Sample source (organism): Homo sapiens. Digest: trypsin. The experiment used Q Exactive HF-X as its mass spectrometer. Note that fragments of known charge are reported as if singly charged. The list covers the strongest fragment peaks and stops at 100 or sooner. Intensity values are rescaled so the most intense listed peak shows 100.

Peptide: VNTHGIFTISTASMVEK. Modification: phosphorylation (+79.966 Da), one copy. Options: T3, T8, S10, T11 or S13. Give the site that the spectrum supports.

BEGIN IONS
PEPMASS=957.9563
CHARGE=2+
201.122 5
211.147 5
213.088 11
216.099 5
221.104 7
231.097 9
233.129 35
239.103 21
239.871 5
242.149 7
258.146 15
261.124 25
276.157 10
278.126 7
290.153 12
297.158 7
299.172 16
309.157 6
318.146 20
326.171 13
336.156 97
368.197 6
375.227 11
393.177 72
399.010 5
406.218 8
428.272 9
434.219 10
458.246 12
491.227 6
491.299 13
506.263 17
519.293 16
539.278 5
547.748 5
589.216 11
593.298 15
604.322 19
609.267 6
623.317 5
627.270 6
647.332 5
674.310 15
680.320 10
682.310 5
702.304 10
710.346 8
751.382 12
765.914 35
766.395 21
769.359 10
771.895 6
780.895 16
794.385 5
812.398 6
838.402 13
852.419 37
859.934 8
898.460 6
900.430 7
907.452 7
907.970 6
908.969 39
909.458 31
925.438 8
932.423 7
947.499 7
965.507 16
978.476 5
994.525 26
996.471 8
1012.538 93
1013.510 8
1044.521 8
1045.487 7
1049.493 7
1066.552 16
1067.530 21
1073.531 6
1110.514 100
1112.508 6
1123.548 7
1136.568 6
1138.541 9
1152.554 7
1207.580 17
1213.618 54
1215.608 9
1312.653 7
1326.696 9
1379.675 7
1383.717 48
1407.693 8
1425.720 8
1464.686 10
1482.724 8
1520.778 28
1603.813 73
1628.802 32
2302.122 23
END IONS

T3, not T8, is consistent with y11 at 1213.618, y13 at 1383.717 and y14 at 1520.778. Judged by y11 at 1213.618, y13 at 1383.717 and y14 at 1520.778, the fit is to T3 and not to S10. Take y11 at 1213.618, y13 at 1383.717 and y14 at 1520.778: this evidence fits T3 and not T11. VNT[Phospho]HGIFTISTASMVEK, with T3 as the site.

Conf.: 0.99
Interpreted peaks:
- y2, 276.157
- y3, 375.227
- y4, 506.263
- y5, 593.298
- y8, 852.419
- y9, 965.507
- y10, 1066.552
- y11, 1213.618
- y12, 1326.696
- y13, 1383.717
- y14, 1520.778
- b5, 589.216
- b6, 702.304
- y2-H2O, 258.146
- y9-H2O, 947.499
- y15-H3PO4, 1603.813
- b3-H3PO4, 297.158
- b4-H3PO4, 434.219
- b6-H3PO4, 604.322
- b7-H3PO4, 751.382
- b8-H2O, 932.423
- b9-H2O, 1045.487
- a6, 674.310
- p-H3PO4^2+, 908.969
- internal SMV, 318.146
- p-H3PO4^2+ M+1, 909.458